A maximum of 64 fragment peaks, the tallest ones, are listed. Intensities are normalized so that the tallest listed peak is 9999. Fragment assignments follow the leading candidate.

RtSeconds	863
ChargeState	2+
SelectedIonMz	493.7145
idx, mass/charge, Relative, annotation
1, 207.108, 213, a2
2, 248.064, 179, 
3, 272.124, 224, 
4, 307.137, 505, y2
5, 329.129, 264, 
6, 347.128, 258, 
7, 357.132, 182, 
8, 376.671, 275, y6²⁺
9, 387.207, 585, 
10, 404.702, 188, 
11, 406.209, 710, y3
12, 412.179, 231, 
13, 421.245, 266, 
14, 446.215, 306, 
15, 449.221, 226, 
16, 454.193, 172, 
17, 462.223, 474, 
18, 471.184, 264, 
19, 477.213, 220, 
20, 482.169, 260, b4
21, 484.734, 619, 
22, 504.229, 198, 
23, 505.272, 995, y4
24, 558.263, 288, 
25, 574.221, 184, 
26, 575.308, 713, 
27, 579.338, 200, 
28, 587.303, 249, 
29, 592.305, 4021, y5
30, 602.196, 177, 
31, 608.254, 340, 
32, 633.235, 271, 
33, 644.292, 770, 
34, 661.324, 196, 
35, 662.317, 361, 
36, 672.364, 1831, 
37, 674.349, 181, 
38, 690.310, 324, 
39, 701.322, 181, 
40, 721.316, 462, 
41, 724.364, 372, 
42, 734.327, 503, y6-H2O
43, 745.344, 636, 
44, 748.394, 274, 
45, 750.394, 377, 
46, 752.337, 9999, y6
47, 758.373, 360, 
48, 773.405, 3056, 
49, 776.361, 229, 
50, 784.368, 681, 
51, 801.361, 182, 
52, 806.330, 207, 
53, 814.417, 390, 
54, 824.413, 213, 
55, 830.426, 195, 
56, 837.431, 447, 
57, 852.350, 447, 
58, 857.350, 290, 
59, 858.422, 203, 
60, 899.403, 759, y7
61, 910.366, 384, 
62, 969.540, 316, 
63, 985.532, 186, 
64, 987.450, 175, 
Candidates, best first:
1. SFC(+57.02)SVVC(+57.02)K [0.90]
Monoisotopic mass: 985.4361 Da; Mass error: -22.0 ppm; Backbone bonds with an ion: 6 of 7; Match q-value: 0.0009; Organism: Periconia digitata; Residues the ladder does not order: C7-K8

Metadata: Taxon: Periconia digitata. Experimental condition: strain: Y3 (CNCM I-4278); material: mycelium. Proteins were cut into peptides with trypsin. MS used: timsTOF Pro.